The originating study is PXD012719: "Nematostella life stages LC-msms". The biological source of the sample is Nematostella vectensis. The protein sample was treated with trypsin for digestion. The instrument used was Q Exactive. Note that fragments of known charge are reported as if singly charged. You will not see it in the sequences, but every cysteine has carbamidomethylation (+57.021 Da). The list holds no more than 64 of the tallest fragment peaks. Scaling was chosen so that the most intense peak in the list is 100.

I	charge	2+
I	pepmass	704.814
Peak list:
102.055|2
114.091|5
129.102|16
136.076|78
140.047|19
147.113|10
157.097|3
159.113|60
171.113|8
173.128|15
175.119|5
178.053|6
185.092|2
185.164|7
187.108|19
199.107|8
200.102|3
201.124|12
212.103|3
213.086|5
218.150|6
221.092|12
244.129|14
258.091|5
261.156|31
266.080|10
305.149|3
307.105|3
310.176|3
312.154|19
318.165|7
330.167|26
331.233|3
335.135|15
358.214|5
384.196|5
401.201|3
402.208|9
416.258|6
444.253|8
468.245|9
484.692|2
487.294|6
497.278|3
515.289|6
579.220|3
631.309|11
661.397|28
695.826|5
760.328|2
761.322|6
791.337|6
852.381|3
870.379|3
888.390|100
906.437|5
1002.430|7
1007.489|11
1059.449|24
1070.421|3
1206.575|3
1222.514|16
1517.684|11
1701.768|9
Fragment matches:
147.113 y1
310.176 y2
468.245 y4
631.309 y5
791.337 y6
888.390 y7
1002.430 y8
1059.449 y9
1222.514 y10
187.108 b2
129.102 y1-H2O
870.379 y7-H2O
159.113 a2
212.103 NP internal
221.092 YG internal
258.091 PC internal
335.135 YGN internal
579.220 PCYGT internal
136.076 immonium Y
Potential peptides:
* SVYGNPCYGTYK (confident, 99%)
Molecular formula: C63H89N15O20S
Share of listed intensity explained: 53%
Protein: SUEL-type lectin domain-containing protein (NEMVEDRAFT_v1g142157, A7T1S0)
Residues: 67-78
Taxon: Nematostella vectensis
Specificity: one end was not made by the enzyme
Order not fixed by the main ion series: S1-V2, G9-T10